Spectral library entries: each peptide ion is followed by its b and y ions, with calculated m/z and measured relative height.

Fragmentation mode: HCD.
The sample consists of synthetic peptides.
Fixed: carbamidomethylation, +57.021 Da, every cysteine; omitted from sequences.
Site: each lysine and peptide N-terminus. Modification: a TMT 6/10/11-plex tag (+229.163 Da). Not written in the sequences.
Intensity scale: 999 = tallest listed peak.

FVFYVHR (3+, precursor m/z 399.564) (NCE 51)
156.593 50 y_2(2+)
175.119 609 y_1
312.178 160 y_2
377.239 999 b_1
411.246 70 y_3
476.307 140 b_2
574.310 10 y_4

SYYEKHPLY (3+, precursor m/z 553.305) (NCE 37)
182.081 20 y_1
295.165 60 y_2
317.202 30 b_1
392.218 80 y_3
480.266 90 b_2
565.318 999 b_5(2+)
633.848 589 b_6(2+)
643.329 100 b_3
772.371 160 b_4
1129.629 20 b_5

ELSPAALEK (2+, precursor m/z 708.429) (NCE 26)
359.213 470 b_1
376.276 390 y_1
429.268 30 y_6(2+)
472.297 500 b_2
472.784 20 y_7(2+)
505.318 200 y_2
529.326 20 y_8(2+)
559.329 879 b_3
618.402 180 y_3
689.440 160 y_4
727.419 110 b_5
760.477 60 y_5
798.456 190 b_6
857.529 999 y_6
911.540 160 b_7
944.561 500 y_7
1040.583 260 b_8
1057.646 350 y_8

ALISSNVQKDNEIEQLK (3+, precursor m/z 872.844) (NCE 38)
301.207 909 b_1
376.276 819 y_1
414.291 999 b_2
489.360 340 y_2
527.375 500 b_3
614.407 160 b_4
617.418 260 y_3
700.437 100 b_9(2+)
701.440 90 b_5
746.461 240 y_4
757.951 310 b_10(2+)
787.961 60 y_9(2+)
814.972 100 b_11(2+)
815.482 250 b_6
851.991 70 y_10(2+)
859.545 160 y_5
879.494 200 b_12(2+)
901.525 40 y_11(2+)
914.551 120 b_7
936.036 80 b_13(2+)
958.546 30 y_12(2+)
988.588 60 y_6
1000.557 130 b_14(2+)
1002.062 60 y_13(2+)
1042.609 70 b_8
1045.578 150 y_14(2+)
1064.586 90 b_15(2+)
1102.120 90 y_15(2+)
1102.631 230 y_7
1121.128 40 b_16(2+)
1158.662 60 y_16(2+)
1217.657 70 y_8
1574.915 20 y_9

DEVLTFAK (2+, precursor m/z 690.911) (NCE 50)
345.197 779 b_1
376.276 210 y_1
447.313 130 y_2
474.240 999 b_2
573.308 330 b_3
594.381 60 y_3
686.392 130 b_4
695.429 40 y_4
787.440 50 b_5
808.513 20 y_5

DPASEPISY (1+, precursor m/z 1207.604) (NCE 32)
269.113 40 y_2
345.197 789 b_1
442.250 80 b_2
479.250 130 y_4
513.287 280 b_3
600.319 400 b_4
608.293 10 y_5
729.362 999 b_5
826.414 250 b_6
863.415 100 y_8
939.498 190 b_7
1026.531 100 b_8

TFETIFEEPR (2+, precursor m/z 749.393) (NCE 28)
175.119 50 y_1
272.172 999 y_2
331.218 100 b_1
401.214 160 y_3
478.286 30 b_2
530.257 20 y_4
607.329 110 b_3
677.325 50 y_5
708.377 70 b_4
790.409 20 y_6
821.461 150 b_5
891.457 70 y_7
968.529 70 b_6
1020.500 30 y_8
1097.572 170 b_7
1167.568 90 y_9
1226.614 470 b_8
1323.667 10 b_9

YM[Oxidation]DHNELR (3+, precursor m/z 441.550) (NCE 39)
175.119 624 y_1
288.203 897 y_2
334.677 409 y_5(2+)
392.191 57 y_6(2+)
393.234 443 b_1
396.681 91 b_4(2+)
417.246 409 y_3
453.702 114 b_5(2+)
465.709 23 y_7(2+)
518.224 45 b_6(2+)
531.289 999 y_4
540.269 68 b_2
655.296 114 b_3
668.347 125 y_5
783.374 34 y_6

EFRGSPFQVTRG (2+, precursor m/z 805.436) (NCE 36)
232.140 70 y_2
333.188 60 y_3
359.213 180 b_1
432.257 50 y_4
506.281 80 b_2
525.782 80 b_7(2+)
552.799 80 y_10(2+)
560.315 50 y_5
589.811 400 b_8(2+)
626.333 999 y_11(2+)
639.346 160 b_9(2+)
662.382 130 b_3
689.869 140 b_10(2+)
767.920 270 b_11(2+)
804.436 240 y_7
806.436 70 b_5
891.468 110 y_8
948.490 400 y_9
1050.557 120 b_7
1178.616 210 b_8
1277.684 70 b_9
1378.732 80 b_10

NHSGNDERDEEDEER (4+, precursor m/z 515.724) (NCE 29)
175.119 100 y_1
241.140 559 b_2(2+)
284.656 360 b_3(2+)
304.162 340 y_2
313.166 100 b_4(2+)
344.213 230 b_1
370.188 80 b_5(2+)
380.518 20 b_8(3+)
427.701 669 b_6(2+)
433.204 140 y_3
461.874 40 b_10(3+)
481.272 340 b_2
492.223 40 b_7(2+)
504.889 50 b_11(3+)
527.208 130 y_13(3+)
539.226 80 y_8(2+)
543.231 200 b_12(3+)
548.231 80 y_4
586.245 230 b_13(3+)
603.747 999 y_9(2+)
629.259 30 b_14(3+)
661.261 190 y_10(2+)
677.274 80 y_5
718.282 330 y_11(2+)
746.793 969 y_12(2+)
790.309 769 y_13(2+)
806.316 40 y_6
814.343 90 b_12(2+)
878.864 50 b_13(2+)